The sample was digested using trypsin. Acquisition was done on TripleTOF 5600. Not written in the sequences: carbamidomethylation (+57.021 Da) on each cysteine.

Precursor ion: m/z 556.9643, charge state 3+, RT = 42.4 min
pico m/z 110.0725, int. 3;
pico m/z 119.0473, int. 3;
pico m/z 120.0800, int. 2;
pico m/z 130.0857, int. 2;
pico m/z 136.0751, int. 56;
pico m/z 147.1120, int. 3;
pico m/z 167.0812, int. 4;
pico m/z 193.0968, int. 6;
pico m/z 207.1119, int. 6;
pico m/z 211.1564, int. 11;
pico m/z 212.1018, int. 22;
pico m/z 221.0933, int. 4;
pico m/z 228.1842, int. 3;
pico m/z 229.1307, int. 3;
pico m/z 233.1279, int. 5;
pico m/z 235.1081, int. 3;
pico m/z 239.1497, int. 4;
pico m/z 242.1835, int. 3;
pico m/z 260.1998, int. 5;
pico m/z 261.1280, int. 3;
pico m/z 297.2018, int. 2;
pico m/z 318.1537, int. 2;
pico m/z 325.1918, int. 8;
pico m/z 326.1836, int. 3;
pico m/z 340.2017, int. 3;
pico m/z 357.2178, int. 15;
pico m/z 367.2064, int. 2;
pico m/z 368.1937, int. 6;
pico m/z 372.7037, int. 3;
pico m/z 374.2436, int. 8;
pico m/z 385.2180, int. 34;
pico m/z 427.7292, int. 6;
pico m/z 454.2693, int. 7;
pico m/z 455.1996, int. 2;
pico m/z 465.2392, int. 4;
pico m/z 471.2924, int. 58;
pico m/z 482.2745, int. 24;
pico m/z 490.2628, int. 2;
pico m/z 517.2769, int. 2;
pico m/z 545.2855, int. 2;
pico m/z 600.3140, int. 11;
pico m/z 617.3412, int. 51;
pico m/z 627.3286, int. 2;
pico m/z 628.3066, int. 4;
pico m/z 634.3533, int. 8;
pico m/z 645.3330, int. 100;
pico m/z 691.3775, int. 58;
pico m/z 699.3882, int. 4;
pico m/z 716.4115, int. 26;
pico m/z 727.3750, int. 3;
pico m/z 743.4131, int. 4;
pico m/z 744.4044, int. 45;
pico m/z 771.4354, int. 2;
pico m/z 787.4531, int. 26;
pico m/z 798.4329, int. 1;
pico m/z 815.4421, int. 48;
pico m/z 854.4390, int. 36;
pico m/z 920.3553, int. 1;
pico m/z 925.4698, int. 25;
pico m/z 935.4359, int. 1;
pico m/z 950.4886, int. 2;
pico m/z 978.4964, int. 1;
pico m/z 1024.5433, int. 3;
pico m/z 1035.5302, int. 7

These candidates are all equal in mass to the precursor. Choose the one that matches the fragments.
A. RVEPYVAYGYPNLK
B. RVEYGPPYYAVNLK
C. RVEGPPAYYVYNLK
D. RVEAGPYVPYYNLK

Answer: A, RVEPYVAYGYPNLK. Totals of matched b and y ions: 18 for A, 4 for B, 5 for C and 4 for D.

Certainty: high
Matched peaks:
147.1120 → y1
260.1998 → y2
374.2436 → y3
471.2924 → y4
634.3533 → y5
691.3775 → y6
854.4390 → y7
427.7292 → y7^2+
925.4698 → y8
1024.5433 → y9
385.2180 → b3
482.2745 → b4
645.3330 → b5
744.4044 → b6
372.7037 → b6^2+
815.4421 → b7
978.4964 → b8
1035.5302 → b9
130.0857 → y1-NH3
454.2693 → y4-NH3
617.3412 → y5-NH3
239.1497 → b2-NH3
120.0800 → b2-NH3^2+
367.2064 → b3-H2O
368.1937 → b3-NH3
465.2392 → b4-NH3
233.1279 → b4-NH3^2+
627.3286 → b5-H2O
628.3066 → b5-NH3
727.3750 → b6-NH3
228.1842 → a2
357.2178 → a3
716.4115 → a6
193.0968 → int(YG-CO)
207.1119 → int(AY-CO)
212.1018 → int(PN)
221.0933 → int(YG)
235.1081 → int(AY)
136.0751 → imm Y